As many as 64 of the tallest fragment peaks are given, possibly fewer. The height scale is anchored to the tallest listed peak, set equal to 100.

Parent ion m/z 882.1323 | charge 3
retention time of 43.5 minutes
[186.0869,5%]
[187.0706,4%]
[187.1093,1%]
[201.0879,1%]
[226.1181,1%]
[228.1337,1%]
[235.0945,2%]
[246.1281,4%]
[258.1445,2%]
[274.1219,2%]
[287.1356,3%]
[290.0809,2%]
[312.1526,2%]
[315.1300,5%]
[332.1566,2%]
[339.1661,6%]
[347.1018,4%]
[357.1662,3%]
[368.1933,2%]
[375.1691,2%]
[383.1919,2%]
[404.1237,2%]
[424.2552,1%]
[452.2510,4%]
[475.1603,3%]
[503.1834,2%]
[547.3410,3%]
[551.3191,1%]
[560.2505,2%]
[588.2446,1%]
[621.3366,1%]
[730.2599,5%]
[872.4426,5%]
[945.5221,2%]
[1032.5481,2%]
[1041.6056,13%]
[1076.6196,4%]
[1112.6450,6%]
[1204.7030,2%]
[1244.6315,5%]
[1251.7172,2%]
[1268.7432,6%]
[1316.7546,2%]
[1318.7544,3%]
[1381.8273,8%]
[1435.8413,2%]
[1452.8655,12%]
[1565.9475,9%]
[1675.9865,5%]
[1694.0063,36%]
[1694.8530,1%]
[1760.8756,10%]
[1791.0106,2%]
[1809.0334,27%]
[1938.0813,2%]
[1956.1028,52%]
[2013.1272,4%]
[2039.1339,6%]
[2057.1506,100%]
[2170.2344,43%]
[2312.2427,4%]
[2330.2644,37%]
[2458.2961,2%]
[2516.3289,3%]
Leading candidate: AGGEC[Carbamidomethyl]LTFDQLALRAPTGANTVLLR - 99%
Modified residues: carbamidomethylation on C5 | Error: -2.0 ppm | Share of listed intensity explained: 84% | Neutral mass: 2643.375 Da | Residues whose order the peaks leave open: A1-G2, P16-R25
Assigned peaks: 186.0869 -> b(3)+ | 187.0706 -> internal-GE | 246.1281 -> internal-C[Carbamidomethyl]L-CO | 274.1219 -> internal-C[Carbamidomethyl]L | 287.1356 -> a(4)+ | 290.0809 -> internal-EC[Carbamidomethyl] | 315.1300 -> b(4)+ | 347.1018 -> internal-GEC[Carbamidomethyl] | 375.1691 -> internal-C[Carbamidomethyl]LT | 404.1237 -> internal-GGEC[Carbamidomethyl] | 475.1603 -> b(5)+ | 560.2505 -> a(6)+ | 588.2446 -> b(6)+ | 1041.6056 -> y(10)+ | 1076.6196 -> y(20)-H2O++ | 1112.6450 -> y(11)+ | 1251.7172 -> y(12)-NH3+ | 1268.7432 -> y(12)+ | 1381.8273 -> y(13)+ | 1435.8413 -> y(14)-NH3+ | 1452.8655 -> y(14)+ | 1565.9475 -> y(15)+ | 1675.9865 -> y(16)-H2O+ | 1694.0063 -> y(16)+ | 1791.0106 -> y(17)-H2O+ | 1809.0334 -> y(17)+ | 1938.0813 -> y(18)-H2O+ | 1956.1028 -> y(18)+ | 2039.1339 -> y(19)-H2O+ | 2057.1506 -> y(19)+ | 2170.2344 -> y(20)+ | 2312.2427 -> y(21)-H2O+ | 2330.2644 -> y(21)+ | 2516.3289 -> y(23)+

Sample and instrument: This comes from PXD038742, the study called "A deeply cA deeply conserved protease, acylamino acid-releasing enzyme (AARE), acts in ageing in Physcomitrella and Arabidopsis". Sample details: organism: Physcomitrella patens. Protein digestion was performed with trypsin. The spectra were recorded on Q Exactive.